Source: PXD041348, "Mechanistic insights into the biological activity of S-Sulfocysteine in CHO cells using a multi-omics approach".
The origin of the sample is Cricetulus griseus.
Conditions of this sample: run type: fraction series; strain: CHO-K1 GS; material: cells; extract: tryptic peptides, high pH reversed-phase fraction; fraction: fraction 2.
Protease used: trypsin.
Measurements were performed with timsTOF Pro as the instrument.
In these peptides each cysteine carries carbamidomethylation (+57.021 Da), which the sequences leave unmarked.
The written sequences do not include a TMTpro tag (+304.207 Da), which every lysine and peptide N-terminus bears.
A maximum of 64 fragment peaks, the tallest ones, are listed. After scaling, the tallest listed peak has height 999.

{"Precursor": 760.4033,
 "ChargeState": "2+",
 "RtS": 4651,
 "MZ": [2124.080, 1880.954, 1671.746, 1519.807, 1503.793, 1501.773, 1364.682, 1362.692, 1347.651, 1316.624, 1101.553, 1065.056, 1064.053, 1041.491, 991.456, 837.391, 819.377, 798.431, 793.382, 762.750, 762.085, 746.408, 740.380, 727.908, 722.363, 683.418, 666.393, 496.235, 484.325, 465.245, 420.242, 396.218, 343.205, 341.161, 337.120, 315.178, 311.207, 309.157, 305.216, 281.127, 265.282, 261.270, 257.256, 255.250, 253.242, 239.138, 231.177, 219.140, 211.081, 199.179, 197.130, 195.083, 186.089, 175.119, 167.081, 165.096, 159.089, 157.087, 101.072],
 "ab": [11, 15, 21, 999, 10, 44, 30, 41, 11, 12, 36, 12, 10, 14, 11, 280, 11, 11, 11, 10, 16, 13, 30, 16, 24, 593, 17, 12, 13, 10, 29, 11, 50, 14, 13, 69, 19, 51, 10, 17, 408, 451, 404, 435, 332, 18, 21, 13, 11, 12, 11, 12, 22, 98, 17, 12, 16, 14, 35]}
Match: DTSNDPGQLLR
Estimated confidence: 0.99
Alternatives: none close
Theoretical neutral mass: 1518.7963 Da
Assignments:
* 101.072 = imm. Q
* 175.119 = y1
* 305.216 = cleaved tag
* 420.242 = b1
* 666.393 = y6-NH3
* 683.418 = y6
* 722.363 = b4
* 819.377 = b5-H2O
* 837.391 = b5
* 991.456 = b7
* 1519.807 = prec